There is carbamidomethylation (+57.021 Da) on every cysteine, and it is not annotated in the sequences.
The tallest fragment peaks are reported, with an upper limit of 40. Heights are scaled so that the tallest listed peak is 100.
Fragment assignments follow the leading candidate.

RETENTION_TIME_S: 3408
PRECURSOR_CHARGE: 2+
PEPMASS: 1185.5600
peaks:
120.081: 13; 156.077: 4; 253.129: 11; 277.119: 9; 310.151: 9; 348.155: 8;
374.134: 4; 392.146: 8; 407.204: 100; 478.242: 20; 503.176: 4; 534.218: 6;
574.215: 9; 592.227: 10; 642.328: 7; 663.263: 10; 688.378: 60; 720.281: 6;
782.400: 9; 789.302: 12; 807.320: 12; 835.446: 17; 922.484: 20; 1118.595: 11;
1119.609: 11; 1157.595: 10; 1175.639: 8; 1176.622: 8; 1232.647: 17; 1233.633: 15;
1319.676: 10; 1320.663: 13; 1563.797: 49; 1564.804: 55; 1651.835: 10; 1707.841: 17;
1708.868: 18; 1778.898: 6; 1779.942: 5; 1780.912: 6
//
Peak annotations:
* 120.08 = imm F
* 156.08 = y1
* 253.13 = y2
* 277.12 = internal FE
* 310.15 = y3
* 348.16 = internal FEA
* 374.13 = b3-18
* 392.15 = b3
* 407.20 = y4
* 478.24 = y5
* 503.18 = b4-18
* 574.22 = b5-18
* 592.23 = b5
* 663.26 = b6
* 688.38 = y7
* 720.28 = b7
* 782.40 = y16^2
* 789.30 = b8-18
* 807.32 = b8
* 835.45 = y8
* 922.48 = y9
* 1118.60 = y11
* 1232.65 = y13
* 1319.68 = y14
* 1563.80 = y16
* 1564.80 = y16+i
* 1707.84 = y18
* 1778.90 = y19
Top candidate: EDFEAAGSPFSGGPVSFPLAPGPH
Chance of being right: 99%
Monoisotopic mass: 2369.0964 Da | Share of listed intensity explained: 82% | Protein: POU domain, class 5, transcription factor 1 (POU5F1, Q01860) | Neutral mass: 2369.105 Da | Order not shown by the fragments: E1-F3, E4-A5, P9-F10, P14-V15, P18-L19

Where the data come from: The sample is from Homo sapiens. Tandem mass spectra were obtained by HCD.